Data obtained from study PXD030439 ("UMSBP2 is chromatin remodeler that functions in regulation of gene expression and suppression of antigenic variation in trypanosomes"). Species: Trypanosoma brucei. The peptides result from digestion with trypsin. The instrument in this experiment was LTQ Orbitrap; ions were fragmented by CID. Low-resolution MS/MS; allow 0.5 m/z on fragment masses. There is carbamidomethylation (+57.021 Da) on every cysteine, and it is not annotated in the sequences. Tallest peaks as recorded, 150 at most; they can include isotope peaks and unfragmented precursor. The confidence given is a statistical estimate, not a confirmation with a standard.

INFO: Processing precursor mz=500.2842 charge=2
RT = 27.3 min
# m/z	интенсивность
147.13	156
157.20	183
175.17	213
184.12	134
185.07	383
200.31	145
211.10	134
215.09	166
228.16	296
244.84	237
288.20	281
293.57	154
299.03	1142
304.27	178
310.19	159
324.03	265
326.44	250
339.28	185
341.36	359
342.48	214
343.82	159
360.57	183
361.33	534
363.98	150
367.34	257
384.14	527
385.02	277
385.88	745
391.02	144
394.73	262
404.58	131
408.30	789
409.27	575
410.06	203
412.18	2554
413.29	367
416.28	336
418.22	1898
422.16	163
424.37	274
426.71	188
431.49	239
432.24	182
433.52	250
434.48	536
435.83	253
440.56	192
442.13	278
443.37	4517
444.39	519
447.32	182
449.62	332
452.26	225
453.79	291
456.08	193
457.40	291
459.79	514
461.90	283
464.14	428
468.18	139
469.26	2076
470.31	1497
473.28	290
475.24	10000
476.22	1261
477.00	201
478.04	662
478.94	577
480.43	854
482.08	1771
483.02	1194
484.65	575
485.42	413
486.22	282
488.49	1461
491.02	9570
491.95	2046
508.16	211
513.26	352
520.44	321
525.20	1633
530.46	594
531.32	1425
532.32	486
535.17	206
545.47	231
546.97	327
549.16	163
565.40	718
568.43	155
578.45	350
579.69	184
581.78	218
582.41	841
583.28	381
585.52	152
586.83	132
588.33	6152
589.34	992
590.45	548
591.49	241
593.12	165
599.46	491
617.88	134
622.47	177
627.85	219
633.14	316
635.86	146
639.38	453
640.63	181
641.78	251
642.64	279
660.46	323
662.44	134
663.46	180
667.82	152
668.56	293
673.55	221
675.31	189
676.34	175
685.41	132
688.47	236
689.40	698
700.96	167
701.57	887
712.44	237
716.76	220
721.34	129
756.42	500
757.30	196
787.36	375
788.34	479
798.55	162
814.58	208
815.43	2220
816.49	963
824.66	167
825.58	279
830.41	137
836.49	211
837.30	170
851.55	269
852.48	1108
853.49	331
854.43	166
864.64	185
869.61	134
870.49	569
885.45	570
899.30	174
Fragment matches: 175.17 = y1+, 418.22 = y4+, 475.24 = y5+, 588.33 = y6+, 701.57 = y7+, 815.43 = y8+, 185.07 = b2+, 412.18 = b4+, 582.41 = b6+, 639.38 = b7+, 491.02 = p-H2O++, 413.29 = b4+ isotope, 476.22 = y5+ isotope, 583.28 = b6+ isotope, 589.34 = y6+ isotope, 816.49 = y8+ isotope
What it could be: {"AINILGGGER": "99%"}
Formula: C42H74N14O14 | Theoretical neutral mass: 998.5509 Da | Share of listed intensity explained: 42% | Cleavages seen: 7 of 9 | Protein match: MEX67-like NTF2-like domain-containing protein (Tb11.22.0007, Q386S5) | Residues: 347-356